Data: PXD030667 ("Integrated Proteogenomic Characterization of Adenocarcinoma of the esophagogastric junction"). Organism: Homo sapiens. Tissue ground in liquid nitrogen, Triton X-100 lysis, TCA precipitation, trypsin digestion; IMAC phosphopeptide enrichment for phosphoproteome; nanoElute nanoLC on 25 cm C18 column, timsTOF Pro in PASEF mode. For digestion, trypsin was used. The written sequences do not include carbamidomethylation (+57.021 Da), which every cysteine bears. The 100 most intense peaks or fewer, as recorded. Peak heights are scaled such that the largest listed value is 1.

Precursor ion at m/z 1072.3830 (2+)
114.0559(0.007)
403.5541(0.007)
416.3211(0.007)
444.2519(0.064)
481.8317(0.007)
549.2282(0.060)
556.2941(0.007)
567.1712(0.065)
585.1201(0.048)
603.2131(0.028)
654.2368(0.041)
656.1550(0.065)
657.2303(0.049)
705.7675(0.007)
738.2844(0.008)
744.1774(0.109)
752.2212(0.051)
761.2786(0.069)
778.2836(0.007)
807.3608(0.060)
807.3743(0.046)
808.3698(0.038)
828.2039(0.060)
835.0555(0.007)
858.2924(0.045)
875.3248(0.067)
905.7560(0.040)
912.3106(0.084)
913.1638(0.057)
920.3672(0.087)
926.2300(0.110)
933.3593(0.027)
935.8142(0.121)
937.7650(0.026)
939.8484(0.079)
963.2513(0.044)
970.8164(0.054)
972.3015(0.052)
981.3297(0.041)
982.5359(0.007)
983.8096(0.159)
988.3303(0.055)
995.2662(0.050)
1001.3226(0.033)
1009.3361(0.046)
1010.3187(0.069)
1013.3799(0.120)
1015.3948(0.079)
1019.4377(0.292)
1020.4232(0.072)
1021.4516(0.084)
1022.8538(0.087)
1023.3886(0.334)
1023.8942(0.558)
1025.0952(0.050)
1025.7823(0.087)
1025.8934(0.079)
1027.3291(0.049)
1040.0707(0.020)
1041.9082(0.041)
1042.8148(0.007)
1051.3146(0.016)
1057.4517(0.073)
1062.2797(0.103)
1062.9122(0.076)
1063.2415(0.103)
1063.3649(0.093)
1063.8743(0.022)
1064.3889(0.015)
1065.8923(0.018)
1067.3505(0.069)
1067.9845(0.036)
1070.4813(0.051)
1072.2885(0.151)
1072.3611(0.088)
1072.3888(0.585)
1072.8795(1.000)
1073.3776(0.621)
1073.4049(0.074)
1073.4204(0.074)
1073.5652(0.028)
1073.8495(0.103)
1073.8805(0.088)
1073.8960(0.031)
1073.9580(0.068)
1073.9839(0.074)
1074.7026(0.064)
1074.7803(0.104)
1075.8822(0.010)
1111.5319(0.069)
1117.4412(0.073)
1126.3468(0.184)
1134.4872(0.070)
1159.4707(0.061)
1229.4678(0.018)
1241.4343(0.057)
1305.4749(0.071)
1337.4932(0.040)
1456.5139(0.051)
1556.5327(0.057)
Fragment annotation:
* 444.2519 = y4
* 807.3608 = y7 +SM[Oxidation]E
* 1019.4377 = y9 +PD
* 1134.4872 = y10 +D
* 988.3303 = y17^2
* 752.2212 = b7
* 1117.4412 = y10-NH3
* 654.2368 = b7-H3PO4
* 912.3106 = b9-H3PO4
* 1027.3291 = b10-H3PO4
* 1023.3886 = precursor-H3PO4^2
* 1063.3649 = precursor-H2O^2
* 808.3698 = y7+i
* 1023.8942 = precursor-H3PO4^2+i
* 1063.8743 = precursor-H2O^2+i
Leading candidate: PAEDGS[Phospho]DEEDPDSM[Oxidation]EAPTR (more likely than not)